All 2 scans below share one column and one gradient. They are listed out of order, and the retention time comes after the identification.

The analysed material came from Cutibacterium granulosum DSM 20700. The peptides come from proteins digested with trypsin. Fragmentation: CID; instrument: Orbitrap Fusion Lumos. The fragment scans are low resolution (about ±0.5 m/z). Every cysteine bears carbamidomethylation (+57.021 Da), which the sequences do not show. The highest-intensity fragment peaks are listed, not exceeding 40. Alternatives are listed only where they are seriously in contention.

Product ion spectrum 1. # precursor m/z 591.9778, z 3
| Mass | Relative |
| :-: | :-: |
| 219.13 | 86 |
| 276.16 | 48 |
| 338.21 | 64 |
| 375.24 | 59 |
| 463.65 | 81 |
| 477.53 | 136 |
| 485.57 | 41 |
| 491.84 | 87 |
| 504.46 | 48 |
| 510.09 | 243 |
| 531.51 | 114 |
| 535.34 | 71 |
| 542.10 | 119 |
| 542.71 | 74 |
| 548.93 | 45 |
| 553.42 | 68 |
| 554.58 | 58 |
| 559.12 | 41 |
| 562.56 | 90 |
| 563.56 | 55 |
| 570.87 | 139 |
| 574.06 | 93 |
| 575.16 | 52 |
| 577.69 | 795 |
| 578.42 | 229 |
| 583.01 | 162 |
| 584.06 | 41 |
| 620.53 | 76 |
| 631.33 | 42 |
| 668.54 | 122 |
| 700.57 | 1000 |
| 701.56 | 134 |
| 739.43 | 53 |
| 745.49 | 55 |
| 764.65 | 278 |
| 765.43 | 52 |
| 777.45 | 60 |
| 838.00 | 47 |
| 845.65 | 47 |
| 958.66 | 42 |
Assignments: 777.45 y6 | 764.65 y13++ | 510.09 y13+++ | 838.00 y14++ +F | 559.12 y14+++ | 463.65 b8++ | 219.13 a2 | 700.57 y12++ or b12++
Assignment: VFKPVM[+15.9949]AHACLESIR
Certainty: 99%
Recorded at 29.5 min

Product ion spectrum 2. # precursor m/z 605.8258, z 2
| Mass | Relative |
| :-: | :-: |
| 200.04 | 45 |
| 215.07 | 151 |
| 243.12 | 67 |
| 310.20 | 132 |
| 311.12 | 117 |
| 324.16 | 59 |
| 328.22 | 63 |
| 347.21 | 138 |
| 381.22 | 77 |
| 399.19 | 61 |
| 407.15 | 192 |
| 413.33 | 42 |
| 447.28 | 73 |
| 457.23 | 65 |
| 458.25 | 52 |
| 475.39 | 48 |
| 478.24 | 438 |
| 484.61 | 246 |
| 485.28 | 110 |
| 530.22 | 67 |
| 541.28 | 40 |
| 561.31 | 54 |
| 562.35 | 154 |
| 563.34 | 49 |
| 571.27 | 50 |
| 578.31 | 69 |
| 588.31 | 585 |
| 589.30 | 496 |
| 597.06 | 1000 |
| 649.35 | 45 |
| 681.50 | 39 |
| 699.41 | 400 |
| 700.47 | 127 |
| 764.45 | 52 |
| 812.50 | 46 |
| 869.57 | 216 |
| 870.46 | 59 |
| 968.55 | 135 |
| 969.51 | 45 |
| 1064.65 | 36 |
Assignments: 447.28 y4 | 562.35 y5 +D | 699.41 y6 +H | 812.50 y7 +I | 407.15 y7++ | 869.57 y8 +G | 968.55 y9 +V | 484.61 y9++ | 541.28 y10++ +I | 243.12 b2 +EI | 399.19 b4 +VG | 649.35 b6 +IH | 764.45 b7 +D | 681.50 y6-H2O | 324.16 b3-H2O | 381.22 b4-H2O | 215.07 a2 | 597.06 parent-H2O++ | 563.34 y5 M+1 | 700.47 y6 M+1 | 870.46 y8 M+1 | 969.51 y9 M+1
Assignment: EIVGIHDATQK
Certainty: 99%
Recorded at 37.6 min